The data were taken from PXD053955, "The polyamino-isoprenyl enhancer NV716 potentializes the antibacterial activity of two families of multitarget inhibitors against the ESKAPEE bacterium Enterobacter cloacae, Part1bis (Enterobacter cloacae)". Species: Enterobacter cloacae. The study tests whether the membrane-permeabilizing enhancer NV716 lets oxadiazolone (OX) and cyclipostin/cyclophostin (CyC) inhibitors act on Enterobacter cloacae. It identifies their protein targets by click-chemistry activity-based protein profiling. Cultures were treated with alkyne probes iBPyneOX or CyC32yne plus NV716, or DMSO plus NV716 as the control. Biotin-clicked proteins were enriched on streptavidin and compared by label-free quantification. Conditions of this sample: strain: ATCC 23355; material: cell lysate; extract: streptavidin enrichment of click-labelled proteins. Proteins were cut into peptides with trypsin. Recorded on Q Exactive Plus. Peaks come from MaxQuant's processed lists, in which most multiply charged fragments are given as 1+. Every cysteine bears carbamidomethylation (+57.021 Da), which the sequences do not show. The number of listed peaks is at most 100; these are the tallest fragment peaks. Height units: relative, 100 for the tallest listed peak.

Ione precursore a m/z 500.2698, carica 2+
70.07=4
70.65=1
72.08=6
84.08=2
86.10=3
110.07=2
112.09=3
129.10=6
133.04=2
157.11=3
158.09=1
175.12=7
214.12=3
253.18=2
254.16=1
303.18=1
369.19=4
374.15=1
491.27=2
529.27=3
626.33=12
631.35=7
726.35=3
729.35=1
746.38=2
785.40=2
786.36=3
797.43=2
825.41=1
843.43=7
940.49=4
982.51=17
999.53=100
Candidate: RPDGSVNVR - 0.99
Molecular formula: C40H70N16O14
Monoisotopic mass: 998.5257 Da
Precursor mass error: -0.7 ppm
Backbone bonds with an ion: 5 of 8
Observed mass: 998.525 Da
Peak labels: 70.07 [immonium P] | 72.08 [immonium V] | 112.09 [immonium R-NH3] | 157.11 [y1-H2O] | 158.09 [y1-NH3] | 175.12 [y1] | 254.16 [b2] | 369.19 [b3] | 491.27 [precursor-H2O++] | 631.35 [y6] | 726.35 [b7] | 729.35 [y7-NH3] | 746.38 [y7] | 843.43 [y8] | 999.53 [precursor]